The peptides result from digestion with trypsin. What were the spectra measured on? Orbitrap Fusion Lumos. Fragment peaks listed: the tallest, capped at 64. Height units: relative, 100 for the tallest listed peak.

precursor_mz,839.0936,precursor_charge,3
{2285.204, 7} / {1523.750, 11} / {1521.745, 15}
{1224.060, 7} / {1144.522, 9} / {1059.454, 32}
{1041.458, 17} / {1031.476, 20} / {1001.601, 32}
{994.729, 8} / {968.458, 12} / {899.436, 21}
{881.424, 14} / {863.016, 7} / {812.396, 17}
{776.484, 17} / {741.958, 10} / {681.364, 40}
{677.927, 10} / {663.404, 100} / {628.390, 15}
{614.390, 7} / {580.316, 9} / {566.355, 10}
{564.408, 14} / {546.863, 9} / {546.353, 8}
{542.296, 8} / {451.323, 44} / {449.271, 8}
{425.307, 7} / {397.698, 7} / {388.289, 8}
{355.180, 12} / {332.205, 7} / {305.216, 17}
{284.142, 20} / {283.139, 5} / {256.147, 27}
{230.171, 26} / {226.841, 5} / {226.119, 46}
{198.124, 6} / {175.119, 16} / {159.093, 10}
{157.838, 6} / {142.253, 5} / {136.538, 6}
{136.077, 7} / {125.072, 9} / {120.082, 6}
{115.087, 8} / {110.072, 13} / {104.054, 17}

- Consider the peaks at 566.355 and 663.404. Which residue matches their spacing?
  Peak-to-peak difference 97.049; matches proline (P), residue mass 97.053.

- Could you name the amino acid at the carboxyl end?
  That is lysine (K).

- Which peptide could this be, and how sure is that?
  #1 [+304.2071]-GSMTMSC[+57.0215]PWATPQLPDK[+304.2071] - almost certain, 99%

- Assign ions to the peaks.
  Imm-M (104.054); Imm-W (159.093); PQ-CO internal (198.124); PQ internal (226.119); PW-CO internal (256.147); PW internal (284.142); whole tag (305.216); y3 2+ (332.205); PWA internal (355.180); b2 (449.271); y1 (451.323); y2 (566.355); b3 (580.316); y3 (663.404); b4 (681.364); y4 (776.484); b5 (812.396); b6-H2O (881.424); b6 (899.436); y6 (1001.601); a7 (1031.476); b7-H2O (1041.458); b7 (1059.454)

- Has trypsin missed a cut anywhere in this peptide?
  No, none.

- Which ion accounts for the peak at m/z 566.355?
  m/z 566.355 is assigned as y2, that is, the last 2 residues (DK), charge 1+.

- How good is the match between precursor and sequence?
  With a calculated m/z of 839.0928, the error comes to +0.9 ppm.